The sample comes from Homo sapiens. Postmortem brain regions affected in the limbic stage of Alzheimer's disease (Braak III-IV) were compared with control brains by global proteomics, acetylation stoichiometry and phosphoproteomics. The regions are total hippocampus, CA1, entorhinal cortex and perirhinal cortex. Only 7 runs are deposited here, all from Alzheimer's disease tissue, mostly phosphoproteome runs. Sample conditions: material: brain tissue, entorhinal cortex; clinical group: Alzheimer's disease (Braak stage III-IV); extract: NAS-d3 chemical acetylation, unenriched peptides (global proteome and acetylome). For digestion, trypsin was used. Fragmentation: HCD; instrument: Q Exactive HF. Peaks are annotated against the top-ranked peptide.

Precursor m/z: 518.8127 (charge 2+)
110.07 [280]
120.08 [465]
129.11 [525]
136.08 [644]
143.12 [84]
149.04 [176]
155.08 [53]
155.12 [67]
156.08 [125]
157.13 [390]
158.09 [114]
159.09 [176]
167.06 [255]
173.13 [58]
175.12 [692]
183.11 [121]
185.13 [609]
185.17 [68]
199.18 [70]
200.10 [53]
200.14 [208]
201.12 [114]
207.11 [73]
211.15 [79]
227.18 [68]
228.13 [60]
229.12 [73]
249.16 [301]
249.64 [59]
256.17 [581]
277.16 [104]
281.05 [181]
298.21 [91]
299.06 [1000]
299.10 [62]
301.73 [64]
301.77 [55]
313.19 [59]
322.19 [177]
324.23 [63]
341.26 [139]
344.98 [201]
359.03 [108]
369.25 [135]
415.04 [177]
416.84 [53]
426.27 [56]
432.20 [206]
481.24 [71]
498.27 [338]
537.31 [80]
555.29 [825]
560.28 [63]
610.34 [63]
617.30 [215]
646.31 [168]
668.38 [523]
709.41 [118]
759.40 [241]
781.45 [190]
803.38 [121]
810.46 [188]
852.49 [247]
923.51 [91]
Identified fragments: 157.13 a2; 158.09 y1-NH3; 175.12 y1; 185.13 b2; 256.17 b3; 298.21 ALL internal; 341.26 a4; 369.25 b4; 481.24 y4-NH3; 498.27 y4; 555.29 y5; 668.38 y6; 781.45 y7; 852.49 y8
Proposed peptide: LAALLGPPER
Confidence in the match: 99%
Next best: none found
Modifications: none
Calculated mass: 1035.6077 Da
Explained intensity: 38%
Backbone bonds with an ion: 6 of 9
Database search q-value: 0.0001
Source protein: UMP-CMP kinase 2, mitochondrial (CMPK2, Q5EBM0)
Position in protein: 62-71
Taxon: Homo sapiens
Measured neutral mass: 1035.611 Da
Residues the ladder does not order: L1-A2, P7-E9